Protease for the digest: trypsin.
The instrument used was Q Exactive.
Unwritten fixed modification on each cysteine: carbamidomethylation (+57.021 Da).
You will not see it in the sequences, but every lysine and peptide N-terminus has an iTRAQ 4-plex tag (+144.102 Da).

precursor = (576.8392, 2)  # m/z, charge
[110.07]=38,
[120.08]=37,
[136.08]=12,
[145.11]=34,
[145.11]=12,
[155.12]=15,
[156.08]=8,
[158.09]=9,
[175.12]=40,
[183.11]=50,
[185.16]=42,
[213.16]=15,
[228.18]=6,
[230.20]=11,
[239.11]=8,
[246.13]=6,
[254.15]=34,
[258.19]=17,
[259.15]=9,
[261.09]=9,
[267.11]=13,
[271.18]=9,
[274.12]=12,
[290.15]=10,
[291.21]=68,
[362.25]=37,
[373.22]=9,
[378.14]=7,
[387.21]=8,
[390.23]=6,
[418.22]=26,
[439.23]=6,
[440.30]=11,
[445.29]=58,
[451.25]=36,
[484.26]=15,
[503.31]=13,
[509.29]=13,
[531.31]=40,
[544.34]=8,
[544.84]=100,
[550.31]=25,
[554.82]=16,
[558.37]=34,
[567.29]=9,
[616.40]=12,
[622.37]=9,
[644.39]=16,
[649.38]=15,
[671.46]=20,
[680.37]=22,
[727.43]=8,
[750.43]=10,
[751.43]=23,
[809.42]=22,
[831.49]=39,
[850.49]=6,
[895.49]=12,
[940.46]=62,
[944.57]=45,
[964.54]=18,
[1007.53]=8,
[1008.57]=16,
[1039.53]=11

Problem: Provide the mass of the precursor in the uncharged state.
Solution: 1151.664 Da = 2 × (m/z − 1.00728).

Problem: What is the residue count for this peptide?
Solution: It has 7 residues.

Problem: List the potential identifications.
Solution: LCLIM[Oxidation]AK, probability 0.99

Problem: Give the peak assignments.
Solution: 544.84: parent-CH4SO++; 291.21: y1; 445.29: y3-CH4SO; 531.31: b3; 831.49: y6-CH4SO; 362.25: y2; 558.37: y4-CH4SO; 145.11: intact tag; 418.22: b2; 671.46: y5-CH4SO; 258.19: b1; 644.39: b4; 509.29: y3; 503.31: a3; 895.49: y6; 616.40: a4; 230.20: a1; 622.37: y4; 727.43: b5-CH4SO; 390.23: a2

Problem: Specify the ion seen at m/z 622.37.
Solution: The signal at m/z 622.37 corresponds to y4, namely the last 4 residues (IMAK), charge 1+.

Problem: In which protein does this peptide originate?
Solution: A-kinase anchor protein 4 (Akap4, Q60662), residues 706 to 712 (other genes whose proteins hold it: 1).

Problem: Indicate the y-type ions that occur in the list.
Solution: y1, y2, y3, y4 and y6.